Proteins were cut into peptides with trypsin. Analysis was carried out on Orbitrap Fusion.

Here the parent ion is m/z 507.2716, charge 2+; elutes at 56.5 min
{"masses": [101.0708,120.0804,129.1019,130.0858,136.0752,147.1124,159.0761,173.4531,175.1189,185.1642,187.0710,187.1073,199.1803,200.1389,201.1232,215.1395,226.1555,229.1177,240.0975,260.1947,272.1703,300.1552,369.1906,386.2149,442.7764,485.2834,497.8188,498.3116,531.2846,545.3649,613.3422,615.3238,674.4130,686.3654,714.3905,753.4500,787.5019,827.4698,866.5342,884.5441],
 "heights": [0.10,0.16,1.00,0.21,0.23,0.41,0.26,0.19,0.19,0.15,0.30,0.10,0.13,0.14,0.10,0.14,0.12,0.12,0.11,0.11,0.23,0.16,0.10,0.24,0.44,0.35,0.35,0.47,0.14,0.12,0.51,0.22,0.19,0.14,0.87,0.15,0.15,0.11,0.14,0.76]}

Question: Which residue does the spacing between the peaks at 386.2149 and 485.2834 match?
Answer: Measured gap 99.0685 versus residue mass 99.0684: a match to valine (V).

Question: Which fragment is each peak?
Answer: 175.12 = y1 +R, 272.17 = y2 +P, 386.21 = y3 +N, 485.28 = y4 +V, 613.34 = y5 +Q, 714.39 = y6 +T, 827.47 = y7 +L, 187.07 = b2 +DA, 300.16 = b3 +L, 369.19 = y3-NH3, 159.08 = a2, 101.07 = Imm-Q

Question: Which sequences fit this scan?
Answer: {"DALTQVNPR": "high, 99%"}

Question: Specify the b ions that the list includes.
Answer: b2 and b3.

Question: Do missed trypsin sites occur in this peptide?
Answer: Count: 0.

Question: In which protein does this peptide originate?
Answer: Xanthine dehydrogenase subunit XdhB (xdhB, A0ABV1D4J6, Enterocloster hominis), residues 253 to 261.

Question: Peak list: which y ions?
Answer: y1, y2, y3, y4, y5, y6 and y7.